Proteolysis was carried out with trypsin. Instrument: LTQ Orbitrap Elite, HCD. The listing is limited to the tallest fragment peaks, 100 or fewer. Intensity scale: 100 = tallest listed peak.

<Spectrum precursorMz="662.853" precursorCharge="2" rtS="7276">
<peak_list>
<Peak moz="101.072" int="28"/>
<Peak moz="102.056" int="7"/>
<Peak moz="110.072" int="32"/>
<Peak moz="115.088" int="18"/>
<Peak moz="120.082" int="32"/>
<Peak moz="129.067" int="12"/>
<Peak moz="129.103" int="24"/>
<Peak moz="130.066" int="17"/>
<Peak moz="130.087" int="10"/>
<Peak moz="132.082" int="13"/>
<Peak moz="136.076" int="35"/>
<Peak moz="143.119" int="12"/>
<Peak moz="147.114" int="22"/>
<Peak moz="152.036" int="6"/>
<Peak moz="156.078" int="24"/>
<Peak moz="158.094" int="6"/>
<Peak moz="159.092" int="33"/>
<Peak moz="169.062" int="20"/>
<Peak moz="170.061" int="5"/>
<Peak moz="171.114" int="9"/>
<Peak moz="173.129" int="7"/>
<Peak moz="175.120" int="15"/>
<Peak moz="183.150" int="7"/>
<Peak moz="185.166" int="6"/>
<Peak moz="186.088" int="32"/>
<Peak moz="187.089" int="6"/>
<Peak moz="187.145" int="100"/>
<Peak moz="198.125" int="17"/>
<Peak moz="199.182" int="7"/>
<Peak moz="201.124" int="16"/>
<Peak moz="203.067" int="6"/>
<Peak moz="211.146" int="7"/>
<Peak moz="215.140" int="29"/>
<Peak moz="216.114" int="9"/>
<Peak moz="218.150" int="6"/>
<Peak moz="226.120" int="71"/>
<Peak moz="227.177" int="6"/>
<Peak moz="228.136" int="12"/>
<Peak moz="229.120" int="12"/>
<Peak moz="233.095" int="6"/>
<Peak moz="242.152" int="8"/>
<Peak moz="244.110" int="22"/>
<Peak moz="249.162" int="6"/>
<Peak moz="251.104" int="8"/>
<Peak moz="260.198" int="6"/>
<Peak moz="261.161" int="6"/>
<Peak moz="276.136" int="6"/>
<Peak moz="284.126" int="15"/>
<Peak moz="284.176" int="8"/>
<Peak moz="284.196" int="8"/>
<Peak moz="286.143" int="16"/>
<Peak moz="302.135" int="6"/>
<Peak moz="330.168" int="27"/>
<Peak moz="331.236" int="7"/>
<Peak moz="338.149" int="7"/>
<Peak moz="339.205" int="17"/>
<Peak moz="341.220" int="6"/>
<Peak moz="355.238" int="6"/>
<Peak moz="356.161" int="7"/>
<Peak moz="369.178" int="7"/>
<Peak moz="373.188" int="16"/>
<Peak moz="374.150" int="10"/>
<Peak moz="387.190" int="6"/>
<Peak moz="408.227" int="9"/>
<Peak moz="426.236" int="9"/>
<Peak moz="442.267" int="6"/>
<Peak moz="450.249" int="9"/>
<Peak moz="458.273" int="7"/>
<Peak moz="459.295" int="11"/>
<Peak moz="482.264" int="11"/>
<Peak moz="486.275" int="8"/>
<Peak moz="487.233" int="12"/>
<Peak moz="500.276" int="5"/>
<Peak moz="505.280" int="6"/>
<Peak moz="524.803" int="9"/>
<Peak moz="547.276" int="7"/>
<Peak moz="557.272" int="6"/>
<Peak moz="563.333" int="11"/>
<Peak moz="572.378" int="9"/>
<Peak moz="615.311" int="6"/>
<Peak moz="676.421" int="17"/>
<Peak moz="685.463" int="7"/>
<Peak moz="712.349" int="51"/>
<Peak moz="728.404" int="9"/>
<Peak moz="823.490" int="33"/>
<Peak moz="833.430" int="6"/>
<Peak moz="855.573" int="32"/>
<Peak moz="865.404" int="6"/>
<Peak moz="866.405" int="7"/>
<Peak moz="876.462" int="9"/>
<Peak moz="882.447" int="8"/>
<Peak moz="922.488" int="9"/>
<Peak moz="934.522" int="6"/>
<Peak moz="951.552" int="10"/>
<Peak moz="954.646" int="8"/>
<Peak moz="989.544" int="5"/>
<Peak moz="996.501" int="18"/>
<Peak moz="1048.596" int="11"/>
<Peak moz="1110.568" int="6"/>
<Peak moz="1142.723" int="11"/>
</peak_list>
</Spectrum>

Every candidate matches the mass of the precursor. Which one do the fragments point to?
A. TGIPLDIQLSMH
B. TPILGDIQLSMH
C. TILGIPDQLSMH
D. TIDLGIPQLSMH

Answer: D

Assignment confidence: very high, 99%
Annotation:
  101.072 immonium Q
  110.072 immonium H
  156.078 y_1
  187.145 a_2
  215.140 b_2
  284.196 int. LGI
  286.143 int. DLG
  330.168 b_3
  339.205 int. IPQ
  374.150 y_3
  426.236 int. PQLS
  482.264 b_5-H2O
  487.233 y_4
  500.276 b_5
  547.276 y_10-NH3++
  712.349 y_6
  882.447 y_8
  934.522 b_9-NH3
  951.552 b_9
  1110.568 y_10